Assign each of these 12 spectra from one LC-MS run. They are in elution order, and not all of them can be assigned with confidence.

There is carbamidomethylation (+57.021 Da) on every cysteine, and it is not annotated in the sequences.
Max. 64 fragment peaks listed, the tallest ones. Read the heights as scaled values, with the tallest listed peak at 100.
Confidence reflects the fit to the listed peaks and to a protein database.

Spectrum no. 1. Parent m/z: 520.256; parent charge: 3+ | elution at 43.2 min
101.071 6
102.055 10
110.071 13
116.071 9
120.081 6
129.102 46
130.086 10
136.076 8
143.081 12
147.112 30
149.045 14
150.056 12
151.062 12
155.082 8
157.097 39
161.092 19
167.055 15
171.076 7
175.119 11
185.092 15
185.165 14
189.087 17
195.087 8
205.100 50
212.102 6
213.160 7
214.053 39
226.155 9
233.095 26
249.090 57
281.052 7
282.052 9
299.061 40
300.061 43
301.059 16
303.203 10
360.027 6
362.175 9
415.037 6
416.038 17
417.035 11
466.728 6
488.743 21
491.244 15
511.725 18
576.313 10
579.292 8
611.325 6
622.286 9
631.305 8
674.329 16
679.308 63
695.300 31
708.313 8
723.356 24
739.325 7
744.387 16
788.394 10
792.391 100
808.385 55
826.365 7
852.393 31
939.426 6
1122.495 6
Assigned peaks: imm Q (101.071); y(1) (175.119); b(3) (212.102); y(5) (579.292); y(12)++ (674.329); y(6) (739.325); y(7) (826.365); y(10) (1122.495)
What it could be: {"GGPPKPQASCAM[Oxidation]SVR": "90%"}
Probably co-isolated: TM[Oxidation]LGMSQEK, 2+, precursor 520.74. Ions: y(1) (147.112); b(2) (249.090); b(3) (362.175); y(4) (491.244); y(5) (622.286); y(6) (679.308); y(7) (792.391); y(8) (939.426)

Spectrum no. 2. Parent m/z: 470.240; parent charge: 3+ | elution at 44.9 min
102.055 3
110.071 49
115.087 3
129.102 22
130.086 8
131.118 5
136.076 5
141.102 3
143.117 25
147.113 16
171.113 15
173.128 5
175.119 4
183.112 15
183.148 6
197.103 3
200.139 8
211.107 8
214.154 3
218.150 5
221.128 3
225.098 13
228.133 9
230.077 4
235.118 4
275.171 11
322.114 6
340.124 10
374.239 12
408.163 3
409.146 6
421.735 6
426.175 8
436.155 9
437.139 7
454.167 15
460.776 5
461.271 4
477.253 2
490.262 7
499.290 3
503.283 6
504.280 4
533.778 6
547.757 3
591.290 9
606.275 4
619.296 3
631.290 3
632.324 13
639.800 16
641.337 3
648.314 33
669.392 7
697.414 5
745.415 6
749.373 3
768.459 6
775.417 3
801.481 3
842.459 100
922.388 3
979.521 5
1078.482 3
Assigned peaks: imm E (102.055); imm H (110.071); y(1)-H2O (129.102); y(1)-NH3 (130.086); y(1) (147.113); int. SH-CO (197.103); a(2) (200.139); b(2)-NH3 (211.107); y(2) (218.150); int. SH (225.098); b(2) (228.133); int. ND (230.077); int. HP (235.118); y(3) (275.171); int. DSH-H2O (322.114); int. DSH (340.124); y(4) (374.239); y(8)++ (421.735); int. NDSH (454.167); y(9)++ (490.262); y(5) (503.283); y(10)++ (533.778); y(11)++ (591.290); y(6) (632.324); y(12)-NH3++ (639.800); y(12)++ (648.314); y(7) (745.415); y(8) (842.459); y(9) (979.521)
What it could be: {"LNDSHPIEEVGAK": "99%"}

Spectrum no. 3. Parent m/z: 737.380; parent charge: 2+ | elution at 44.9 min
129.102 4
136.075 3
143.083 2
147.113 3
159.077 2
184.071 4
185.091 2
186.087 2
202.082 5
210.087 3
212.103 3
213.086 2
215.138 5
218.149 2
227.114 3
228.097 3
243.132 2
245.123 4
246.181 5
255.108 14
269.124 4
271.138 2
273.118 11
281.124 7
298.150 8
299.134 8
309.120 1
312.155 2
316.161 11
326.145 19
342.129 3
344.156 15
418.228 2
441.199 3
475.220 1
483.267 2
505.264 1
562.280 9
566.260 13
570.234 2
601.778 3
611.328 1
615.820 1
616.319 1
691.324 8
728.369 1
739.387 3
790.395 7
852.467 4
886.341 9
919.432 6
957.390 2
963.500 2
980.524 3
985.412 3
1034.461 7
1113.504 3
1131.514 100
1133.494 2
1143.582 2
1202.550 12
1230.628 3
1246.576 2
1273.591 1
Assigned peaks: y(1)-H2O (129.102); imm Y (136.075); y(1) (147.113); a(2) (215.138); y(2) (218.149); b(2) (243.132); b(3)-H2O (312.155); y(7)-NH3++ (418.228); b(4)-H2O (475.220); y(4) (483.267); y(5) (611.328); y(10)++ (615.820); y(10)++ isotope (616.319); prec-NH3++ (728.369); y(6) (739.387); y(7) (852.467); y(8)-NH3 (963.500); y(8) (980.524); y(9) (1143.582); y(10) (1230.628)
What it could be: {"ELSYQLQQHQAK via the M+1 peak": "90%"}
Probably co-isolated: GGSAAPDEVEGSGDVK, 2+, precursor 737.84. Ions: b(3) (202.082); y(2) (246.181); b(4) (273.118); b(5) (344.156); y(5) (505.264); y(6) (562.280); y(7) (691.324); y(8) (790.395); y(9) (919.432); y(10) (1034.461); y(11) (1131.514); y(12) (1202.550); y(13) (1273.591)

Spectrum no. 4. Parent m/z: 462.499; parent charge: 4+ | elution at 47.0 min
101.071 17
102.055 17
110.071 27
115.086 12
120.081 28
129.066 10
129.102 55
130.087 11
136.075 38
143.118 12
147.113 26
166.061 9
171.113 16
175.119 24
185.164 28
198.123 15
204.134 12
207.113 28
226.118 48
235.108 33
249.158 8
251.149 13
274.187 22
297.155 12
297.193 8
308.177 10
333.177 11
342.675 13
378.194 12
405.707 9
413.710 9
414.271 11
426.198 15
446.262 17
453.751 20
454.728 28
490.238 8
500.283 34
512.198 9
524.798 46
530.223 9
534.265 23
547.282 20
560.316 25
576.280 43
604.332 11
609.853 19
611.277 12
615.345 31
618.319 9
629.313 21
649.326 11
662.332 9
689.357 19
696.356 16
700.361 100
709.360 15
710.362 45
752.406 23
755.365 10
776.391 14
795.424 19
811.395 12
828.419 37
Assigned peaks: a(1) (101.071); imm E (102.055); imm H (110.071); y(1) (175.119); int. PAK (297.193); y(5)++ (308.177); y(4)-H2O (500.283); y(9)++ (524.798); b(6) (530.223); y(10)++ (560.316); y(11)++ (609.853); b(7)-H2O (611.277); y(5) (615.345); y(6) (752.406); b(17)-NH3++ (828.419)
What it could be: {"QGASDAVVAPAKHPEITR": "45%", "QGASDAVVAPAKHPELTR": "45%"}

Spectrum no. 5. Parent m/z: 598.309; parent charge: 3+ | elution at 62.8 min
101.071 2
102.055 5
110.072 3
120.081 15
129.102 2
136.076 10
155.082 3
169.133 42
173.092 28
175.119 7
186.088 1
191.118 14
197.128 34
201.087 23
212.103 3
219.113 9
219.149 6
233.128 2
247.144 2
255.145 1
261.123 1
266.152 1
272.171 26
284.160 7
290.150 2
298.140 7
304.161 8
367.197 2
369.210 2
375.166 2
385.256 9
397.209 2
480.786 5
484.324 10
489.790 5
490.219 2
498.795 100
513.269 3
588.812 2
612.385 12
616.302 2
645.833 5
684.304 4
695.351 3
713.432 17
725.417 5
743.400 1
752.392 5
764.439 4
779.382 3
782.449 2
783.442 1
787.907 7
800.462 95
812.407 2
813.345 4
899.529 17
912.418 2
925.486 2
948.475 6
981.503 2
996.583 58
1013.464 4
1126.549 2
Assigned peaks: imm F (120.081); imm Y (136.076); y(1) (175.119); a(2) (191.118); b(2) (219.113); b(3) (290.150); y(10)++ (588.812); b(11)-NH3++ (616.302); y(11)++ (645.833); y(7) (743.400); b(14)++ (752.392); y(14)-NH3++ (779.382); y(14)++ (787.907)
What it could be: {"AFANVNYNRPTIAADR": "90%"}
Probably co-isolated: AEPVSTQVIPR, 2+, precursor 598.84. Ions: b(2) (201.087); y(2) (272.171); b(3) (298.140); y(3) (385.256); b(4) (397.209); y(4) (484.324); y(5) (612.385); y(6) (713.432); y(7) (800.462); y(8) (899.529); y(9) (996.583)

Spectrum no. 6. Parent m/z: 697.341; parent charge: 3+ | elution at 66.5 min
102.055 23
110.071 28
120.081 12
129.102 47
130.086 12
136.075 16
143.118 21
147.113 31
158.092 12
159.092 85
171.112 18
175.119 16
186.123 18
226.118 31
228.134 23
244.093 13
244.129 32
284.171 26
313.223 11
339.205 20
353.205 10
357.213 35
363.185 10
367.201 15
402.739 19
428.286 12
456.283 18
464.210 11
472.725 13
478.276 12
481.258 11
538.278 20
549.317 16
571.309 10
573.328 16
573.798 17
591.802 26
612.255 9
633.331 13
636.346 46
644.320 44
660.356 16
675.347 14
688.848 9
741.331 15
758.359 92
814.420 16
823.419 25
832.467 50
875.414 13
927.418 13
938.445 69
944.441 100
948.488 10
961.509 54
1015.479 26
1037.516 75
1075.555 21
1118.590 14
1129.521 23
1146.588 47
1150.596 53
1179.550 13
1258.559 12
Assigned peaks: imm E (102.055); imm H (110.071); y(1)-H2O (129.102); y(1)-NH3 (130.086); a(2) (143.118); y(1) (147.113); imm W (159.092); b(2) (171.112); b(3) (228.134); int. EN (244.093); y(2) (284.171); b(8)++ (367.201); y(7)-NH3++ (464.210); y(7)++ (472.725); b(5) (478.276); b(10)++ (481.258); b(11)++ (538.278); b(6) (549.317); b(12)++ (573.798); b(7) (636.346); y(5) (644.320); y(6)-NH3 (741.331); y(6) (758.359); b(9) (832.467); y(15)++ (875.414); y(7)-NH3 (927.418); y(7) (944.441); b(10) (961.509); y(8) (1015.479); b(11) (1075.555); a(12) (1118.590); y(9) (1129.521); b(12) (1146.588); y(10) (1258.559)
What it could be: {"VAGIHASPVENAWNSCLHK": "90%"}

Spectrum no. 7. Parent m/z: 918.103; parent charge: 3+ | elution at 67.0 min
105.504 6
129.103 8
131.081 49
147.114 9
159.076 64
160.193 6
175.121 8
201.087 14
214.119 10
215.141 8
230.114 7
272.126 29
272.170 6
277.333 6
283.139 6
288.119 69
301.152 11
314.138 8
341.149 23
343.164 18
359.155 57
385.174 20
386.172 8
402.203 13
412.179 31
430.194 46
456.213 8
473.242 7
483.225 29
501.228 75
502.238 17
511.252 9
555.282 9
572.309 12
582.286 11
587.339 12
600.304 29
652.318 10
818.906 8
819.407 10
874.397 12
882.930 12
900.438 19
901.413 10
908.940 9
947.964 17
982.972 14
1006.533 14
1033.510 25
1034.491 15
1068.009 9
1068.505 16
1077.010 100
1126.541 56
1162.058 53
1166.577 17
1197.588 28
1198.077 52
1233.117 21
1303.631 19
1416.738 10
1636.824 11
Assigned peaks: y(1)-H2O (129.103); a(2) (131.081); y(1) (147.114); b(2) (159.076); int. AE (201.087); int. AAA (214.119); int. AEA (272.126); b(3) (288.119); b(4)-H2O (341.149); int. AEAA (343.164); b(4) (359.155); int. AEQG (386.172); a(5) (402.203); b(5)-H2O (412.179); b(5) (430.194); a(6) (473.242); b(6)-H2O (483.225); b(6) (501.228); a(7) (572.309); b(7)-H2O (582.286); y(5) (587.339); b(7) (600.304); y(12)++ (652.318); y(15)++ (818.906); y(15)++ isotope (819.407); y(16)-NH3++ (874.397); y(16)++ (882.930); y(18)++ (982.972); y(10) (1006.533); y(19)++ (1033.510); y(20)-H2O++ (1068.009); y(20)-NH3++ (1068.505); y(20)++ (1077.010); y(21)++ (1126.541); y(22)++ (1162.058); y(11) (1166.577); y(23)++ (1197.588); y(24)++ (1233.117); y(12) (1303.631); y(15) (1636.824)
What it could be: {"SAEAAAVSTAEQGYLHCGPHGAGHFVK": "99%"}

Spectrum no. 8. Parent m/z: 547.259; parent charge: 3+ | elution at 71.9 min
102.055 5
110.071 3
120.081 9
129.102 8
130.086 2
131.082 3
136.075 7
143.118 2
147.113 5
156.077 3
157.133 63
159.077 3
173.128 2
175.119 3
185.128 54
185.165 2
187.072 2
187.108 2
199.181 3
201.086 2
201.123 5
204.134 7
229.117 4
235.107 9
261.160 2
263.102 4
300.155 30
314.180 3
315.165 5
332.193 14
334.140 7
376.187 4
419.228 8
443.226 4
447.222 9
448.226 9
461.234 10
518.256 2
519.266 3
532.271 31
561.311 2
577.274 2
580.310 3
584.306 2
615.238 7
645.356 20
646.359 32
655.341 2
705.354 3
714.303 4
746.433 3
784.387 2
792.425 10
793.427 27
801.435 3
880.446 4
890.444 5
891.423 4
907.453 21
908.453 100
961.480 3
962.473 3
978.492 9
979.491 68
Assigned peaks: imm E (102.055); imm H (110.071); y(1) (156.077); b(6) (584.306); y(6) (615.238); b(7) (655.341); y(7) (714.303); b(8) (784.387); b(10)-H2O (908.453)
What it could be: {"QAEIAAAEAAVGESGEH": "65%"}
Probably co-isolated: IADFLAEQGK, 2+, precursor 546.29. Ions: y(1) (147.113); b(2) (185.128); y(2) (204.134); b(3) (300.155); y(3) (332.193); b(4) (447.222); y(4) (461.234); y(5) (532.271); y(6) (645.356); y(7) (792.425); y(8) (907.453); y(9) (978.492)

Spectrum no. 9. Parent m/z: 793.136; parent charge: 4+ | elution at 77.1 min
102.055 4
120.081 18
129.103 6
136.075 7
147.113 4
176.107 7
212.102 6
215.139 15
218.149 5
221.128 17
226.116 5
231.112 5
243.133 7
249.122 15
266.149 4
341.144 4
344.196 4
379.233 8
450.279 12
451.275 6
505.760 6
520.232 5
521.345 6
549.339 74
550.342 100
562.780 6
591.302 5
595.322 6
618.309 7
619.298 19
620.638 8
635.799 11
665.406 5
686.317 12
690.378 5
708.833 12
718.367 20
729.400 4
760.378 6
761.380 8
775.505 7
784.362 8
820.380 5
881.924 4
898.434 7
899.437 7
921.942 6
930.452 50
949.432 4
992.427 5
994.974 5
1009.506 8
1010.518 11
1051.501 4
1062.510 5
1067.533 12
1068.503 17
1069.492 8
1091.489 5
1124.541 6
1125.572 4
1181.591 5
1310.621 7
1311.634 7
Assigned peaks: imm E (102.055); imm F (120.081); y(1)-H2O (129.103); imm Y (136.075); y(1) (147.113); y(2) (218.149); a(2) (221.128); b(2)-H2O (231.112); b(2) (249.122); int. EPN (341.144); b(3)-H2O (344.196); b(10)++ (591.302); y(18)+++ (620.638); y(15)++ (760.378); y(8) (761.380); y(17)++ (881.924); y(9) (898.434); y(9) isotope (899.437); y(18)-NH3++ (921.942); y(18)++ (930.452); y(19)++ (994.974); y(20)++ (1051.501); b(9) (1068.503); b(10) (1181.591); b(11) (1310.621); b(11) isotope (1311.634)
What it could be: {"FTLDGKDYQLEPNENGVTHLHGGSDNIAK": "90%"}

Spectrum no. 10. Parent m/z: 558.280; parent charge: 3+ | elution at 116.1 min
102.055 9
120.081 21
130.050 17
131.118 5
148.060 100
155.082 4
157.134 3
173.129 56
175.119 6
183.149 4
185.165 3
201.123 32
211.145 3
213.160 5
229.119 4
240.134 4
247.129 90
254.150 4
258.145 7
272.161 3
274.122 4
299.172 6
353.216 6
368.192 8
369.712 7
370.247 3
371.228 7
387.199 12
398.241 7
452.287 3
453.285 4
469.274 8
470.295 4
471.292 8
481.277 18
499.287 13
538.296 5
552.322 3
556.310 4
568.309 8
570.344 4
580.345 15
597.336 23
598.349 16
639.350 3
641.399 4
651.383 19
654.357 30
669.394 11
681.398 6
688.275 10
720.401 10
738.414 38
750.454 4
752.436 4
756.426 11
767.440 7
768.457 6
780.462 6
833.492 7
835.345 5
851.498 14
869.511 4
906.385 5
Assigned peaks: imm F (120.081); y(1) (175.119); b(2) (274.122); y(5)++ (299.172); y(3) (387.199); y(5) (597.336); y(6) (654.357); b(6) (688.275); y(7) (767.440); b(7) (835.345); b(8) (906.385)
What it could be: {"LCPDMAFAIGPLPDR": "99%"}
Probably co-isolated: TVGAGIVASIVE, 2+, precursor 558.32. Ions: y(1) (148.060); b(2) (201.123); y(2) (247.129); b(3) (258.145); b(6) (499.287); b(8) (669.394); b(9) (756.426); b(10) (869.511)

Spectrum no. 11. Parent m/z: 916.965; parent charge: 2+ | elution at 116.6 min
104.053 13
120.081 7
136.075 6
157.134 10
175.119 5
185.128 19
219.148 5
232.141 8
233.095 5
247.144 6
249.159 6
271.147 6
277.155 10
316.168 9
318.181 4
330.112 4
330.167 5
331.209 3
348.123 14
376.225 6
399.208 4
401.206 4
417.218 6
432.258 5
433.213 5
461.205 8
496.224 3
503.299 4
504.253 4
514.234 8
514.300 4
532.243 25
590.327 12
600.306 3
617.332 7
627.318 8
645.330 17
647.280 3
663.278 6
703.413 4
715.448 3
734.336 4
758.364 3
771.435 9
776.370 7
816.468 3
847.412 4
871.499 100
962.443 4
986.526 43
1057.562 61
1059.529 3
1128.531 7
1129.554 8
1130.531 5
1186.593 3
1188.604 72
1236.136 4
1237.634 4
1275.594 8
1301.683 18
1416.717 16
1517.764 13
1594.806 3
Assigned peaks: imm M (104.053); a(2) (157.134); y(1) (175.119); b(2) (185.128); y(2) (232.141); int. MT (233.095); b(3) (316.168); int. MTD-H2O (330.112); int. TDI (330.167); y(3) (331.209); int. MTD (348.123); b(4)-H2O (399.208); b(4) (417.218); y(4) (432.258); int. LMTD (461.205); y(5) (503.299); a(5) (504.253); b(5)-H2O (514.234); b(5) (532.243); y(6) (590.327); a(6) (617.332); b(6)-H2O (627.318); b(6) (645.330); y(7) (703.413); b(7)-H2O (758.364); b(7) (776.370); b(8) (847.412); y(9) (871.499); b(9) (962.443); y(10) (986.526); y(11) (1057.562); b(11) (1130.531); y(12) (1188.604); y(13) (1301.683); y(14) (1416.717); y(15) (1517.764)
What it could be: {"ALMTDIMADPALSATVGR": "99%"}

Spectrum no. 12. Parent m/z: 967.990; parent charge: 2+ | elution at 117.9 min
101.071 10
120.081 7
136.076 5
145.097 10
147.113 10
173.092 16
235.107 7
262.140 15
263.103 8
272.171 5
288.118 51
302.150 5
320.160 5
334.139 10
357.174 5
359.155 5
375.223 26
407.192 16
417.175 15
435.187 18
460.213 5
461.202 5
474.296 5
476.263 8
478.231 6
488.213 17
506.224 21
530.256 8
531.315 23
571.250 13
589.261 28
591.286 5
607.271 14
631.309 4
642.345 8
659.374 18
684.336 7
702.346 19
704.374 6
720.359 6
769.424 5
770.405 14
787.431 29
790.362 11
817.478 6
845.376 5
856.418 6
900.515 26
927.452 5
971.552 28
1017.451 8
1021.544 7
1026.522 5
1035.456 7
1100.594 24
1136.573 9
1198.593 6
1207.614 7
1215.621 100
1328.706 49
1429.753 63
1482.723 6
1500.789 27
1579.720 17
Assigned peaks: imm Q (101.071); imm F (120.081); a(2) (145.097); y(1) (147.113); b(2) (173.092); int. DF-CO (235.107); y(2) (262.140); int. DF (263.103); b(3) (288.118); int. FAT-H2O (302.150); int. FAT (320.160); int. ADF (334.139); y(3) (375.223); a(4) (407.192); b(4)-H2O (417.175); b(4) (435.187); y(4) (474.296); a(5) (478.231); b(5)-H2O (488.213); b(5) (506.224); y(5) (531.315); b(6)-H2O (589.261); b(6) (607.271); y(6)-NH3 (642.345); y(6) (659.374); b(7)-H2O (702.346); b(7) (720.359); y(7)-H2O (769.424); y(7)-NH3 (770.405); y(7) (787.431); y(8) (900.515); y(9) (971.552); b(10)-H2O (1017.451); b(10) (1035.456); y(10) (1100.594); y(11)-NH3 (1198.593); y(11) (1215.621); y(12) (1328.706); y(13) (1429.753); y(14) (1500.789)
What it could be: {"TADFATIDEAIQQGVLDK": "99%"}

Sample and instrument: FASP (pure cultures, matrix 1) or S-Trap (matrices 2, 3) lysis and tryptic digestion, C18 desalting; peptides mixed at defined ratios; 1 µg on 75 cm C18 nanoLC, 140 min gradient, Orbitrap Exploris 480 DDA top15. Proteins were subjected to digestion with trypsin. The spectra come from Orbitrap Exploris 480, and fragmentation was by HCD.